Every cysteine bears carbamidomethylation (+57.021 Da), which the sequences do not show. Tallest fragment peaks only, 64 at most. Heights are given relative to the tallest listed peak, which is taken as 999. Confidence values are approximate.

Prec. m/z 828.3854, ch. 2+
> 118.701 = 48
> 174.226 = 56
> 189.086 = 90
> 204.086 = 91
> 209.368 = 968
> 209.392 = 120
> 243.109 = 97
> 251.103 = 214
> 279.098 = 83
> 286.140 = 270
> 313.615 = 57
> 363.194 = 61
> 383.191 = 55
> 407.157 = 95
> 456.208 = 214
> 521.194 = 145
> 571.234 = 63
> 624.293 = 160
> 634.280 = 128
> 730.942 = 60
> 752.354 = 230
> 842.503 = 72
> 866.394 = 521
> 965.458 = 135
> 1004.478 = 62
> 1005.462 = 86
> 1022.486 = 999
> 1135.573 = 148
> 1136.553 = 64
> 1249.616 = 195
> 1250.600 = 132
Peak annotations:
- y3, 363.194
- y6, 624.293
- y8, 752.354
- y9, 866.394
- y10, 965.458
- y11, 1022.486
- y12, 1135.573
- y13, 1249.616
- b2, 279.098
- b3, 407.157
- b4, 521.194
- b5, 634.280
- y11-H2O, 1004.478
- y11-NH3, 1005.462
- a2, 251.103
- int(ST), 189.086
- int(QN), 243.109
Sequences that fit:
- DYQNLGVNGASSSSTR | 0.99
Precursor error: +0.9 ppm
Share of listed intensity explained: 60%
Bond coverage: 9 of 15
Measured neutral mass: 1654.756 Da
Residues whose order the peaks leave open: D1-Y2, G9-A10, S14-R16

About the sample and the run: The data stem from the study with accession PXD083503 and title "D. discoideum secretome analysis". Organism(s): Dictyostelium discoideum. Conditions of this sample: material: culture supernatant (secretome); treatment: starvation; time: 6 h; medium: phosphate buffer-sorbitol with 100 µM CaCl2. Peptides were produced with trypsin as the protease. Instrument of acquisition: Q Exactive.